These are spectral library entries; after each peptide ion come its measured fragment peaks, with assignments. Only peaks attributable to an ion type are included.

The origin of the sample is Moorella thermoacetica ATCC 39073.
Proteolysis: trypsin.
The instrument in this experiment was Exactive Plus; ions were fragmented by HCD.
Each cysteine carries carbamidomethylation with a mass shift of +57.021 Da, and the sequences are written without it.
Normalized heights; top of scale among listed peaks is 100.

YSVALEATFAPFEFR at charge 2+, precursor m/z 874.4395
136.076 86 immonium Y
171.113 26 internal VA
175.119 78 y1
185.129 27 internal AL
215.139 21 internal LE-CO
233.092 24 b2-H2O
243.132 25 internal LE
251.101 26 b2
258.144 36 internal SVA
322.186 39 y2
332.160 52 b3-H2O
350.170 21 b3
421.207 19 b4
695.349 60 y5
766.386 61 y6
913.453 49 y7
1014.501 81 y8
1085.539 91 y9
1214.586 100 y10
1327.668 47 y11
1398.713 36 y12
Conf.: near certain, 99%

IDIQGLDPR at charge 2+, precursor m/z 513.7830
84.045 6 immonium Q-NH3
86.097 71 immonium L/I
101.071 7 immonium Q
175.119 10 y1
201.123 9 a2
229.118 14 b2
242.149 7 internal IQ
254.161 2 y2-H2O
255.144 3 y2-NH3
272.171 100 y2
342.201 2 b3
414.197 4 internal DIQG
527.283 2 b5
557.303 9 y5
685.360 6 y6
798.443 3 y7
913.472 3 y8
Conf.: near certain, 99%